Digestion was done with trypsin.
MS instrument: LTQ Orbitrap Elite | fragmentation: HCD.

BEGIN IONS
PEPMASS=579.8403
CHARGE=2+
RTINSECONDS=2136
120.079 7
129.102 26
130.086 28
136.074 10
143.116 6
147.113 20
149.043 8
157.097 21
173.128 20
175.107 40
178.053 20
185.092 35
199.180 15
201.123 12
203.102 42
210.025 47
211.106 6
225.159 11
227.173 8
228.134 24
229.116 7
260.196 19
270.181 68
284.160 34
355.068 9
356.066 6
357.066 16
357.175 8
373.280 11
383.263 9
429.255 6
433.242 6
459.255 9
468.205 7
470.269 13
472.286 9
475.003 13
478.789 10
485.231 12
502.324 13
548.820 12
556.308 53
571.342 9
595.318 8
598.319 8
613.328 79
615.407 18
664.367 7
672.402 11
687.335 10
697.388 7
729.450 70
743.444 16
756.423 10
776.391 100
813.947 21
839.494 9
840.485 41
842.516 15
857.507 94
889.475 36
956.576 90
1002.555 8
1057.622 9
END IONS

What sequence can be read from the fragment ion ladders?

For precursor m/z 579.8403 and charge 2+: neutral mass 1157.666 Da.

Reading the y ions from the C-terminus, with water plus a proton (19.018) as the start:
y1 147.113: +128.095 = K
y2 260.196: +113.083 = L/I
y3 373.280: +113.084 = L/I
y4 502.324: +129.044 = E
y5 615.407: +113.083 = L/I
y6 729.450: +114.043 = N
y7 857.507: +128.057 = Q
y8 956.576: +99.069 = V
y9 1057.622: +101.046 = T
End of the y ladder to MH+: 101.05 = T

Result: TTVQNLEIIK, 1157.666 Da (calculated). Caveat: nothing in these steps tells L from I.

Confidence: almost certain
Explained peaks: 147.113 = y1+ | 260.196 = y2+ | 373.280 = y3+ | 502.324 = y4+ | 615.407 = y5+ | 729.450 = y6+ | 857.507 = y7+ | 429.255 = y7++ | 956.576 = y8+ | 478.789 = y8++ | 1057.622 = y9+ | 203.102 = b2+ | 129.102 = y1-H2O+ | 130.086 = y1-NH3+ | 839.494 = y7-H2O+ | 840.485 = y7-NH3+ | 185.092 = b2-H2O+ | 284.160 = b3-H2O+ | 175.107 = a2+ | 173.128 = int. TV-CO | 199.180 = int. II-CO | 201.123 = int. TV | 227.173 = int. II | 228.134 = int. VQ | 357.175 = int. NLE | 485.231 = int. QNLE